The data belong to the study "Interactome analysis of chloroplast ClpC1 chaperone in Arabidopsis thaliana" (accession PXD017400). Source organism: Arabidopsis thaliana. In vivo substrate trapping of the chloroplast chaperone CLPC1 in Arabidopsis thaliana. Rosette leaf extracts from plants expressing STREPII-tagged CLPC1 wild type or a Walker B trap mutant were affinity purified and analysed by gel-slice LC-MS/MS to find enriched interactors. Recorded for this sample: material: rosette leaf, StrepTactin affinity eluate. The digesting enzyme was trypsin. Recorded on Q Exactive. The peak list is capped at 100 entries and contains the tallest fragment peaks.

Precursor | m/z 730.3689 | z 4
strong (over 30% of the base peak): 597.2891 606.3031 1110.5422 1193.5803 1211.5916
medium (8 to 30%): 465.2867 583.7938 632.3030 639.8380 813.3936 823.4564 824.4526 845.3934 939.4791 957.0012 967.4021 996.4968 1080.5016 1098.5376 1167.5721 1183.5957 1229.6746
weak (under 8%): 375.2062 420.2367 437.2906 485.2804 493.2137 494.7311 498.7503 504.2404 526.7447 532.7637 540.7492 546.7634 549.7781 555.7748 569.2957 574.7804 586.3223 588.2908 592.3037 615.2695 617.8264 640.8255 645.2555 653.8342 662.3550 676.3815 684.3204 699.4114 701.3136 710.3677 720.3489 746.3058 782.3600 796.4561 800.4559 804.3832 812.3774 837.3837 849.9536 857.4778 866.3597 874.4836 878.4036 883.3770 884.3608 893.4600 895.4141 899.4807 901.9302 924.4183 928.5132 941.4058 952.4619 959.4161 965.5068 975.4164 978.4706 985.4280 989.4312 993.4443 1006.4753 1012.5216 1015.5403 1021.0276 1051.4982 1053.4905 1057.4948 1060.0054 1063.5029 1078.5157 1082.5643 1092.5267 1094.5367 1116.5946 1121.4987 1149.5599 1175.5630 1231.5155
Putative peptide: KQDITITGASTLPKDEVDQM(ox)VQEAER (confidence 99%)
Elemental formula: C121H204N34O47S
Monoisotopic mass: 2917.4339 Da
Precursor mass error: +4.3 ppm
Matched intensity: 28%
Backbone bonds with an ion: 16 of 25
Peak labels:
ion	m/z
b8-H2O^2+	420.24
b4	485.28
y8-H2O^2+	494.73
y4	504.24
b5-NH3	569.30
b5	586.32
y5-NH3	615.27
y5	632.30
int. PKDEVD	684.32
b6	699.41
b7	800.46
y14-CH4SO^2+	813.39
y14^2+	845.39
b16^2+	849.95
b8	857.48
y7	878.40
b17^2+	899.48
y15^2+	901.93
b9	928.51
y16^2+	952.46
b18^2+	957.00
y8-NH3	989.43
y8	1006.48
b19-NH3^2+	1012.52
b10	1015.54
b19^2+	1021.03
y19-NH3^2+	1051.50
y9-CH4SO	1057.49
y19^2+	1060.01
b20^2+	1094.54
y20^2+	1110.54
b11	1116.59
y9	1121.50
b12	1229.67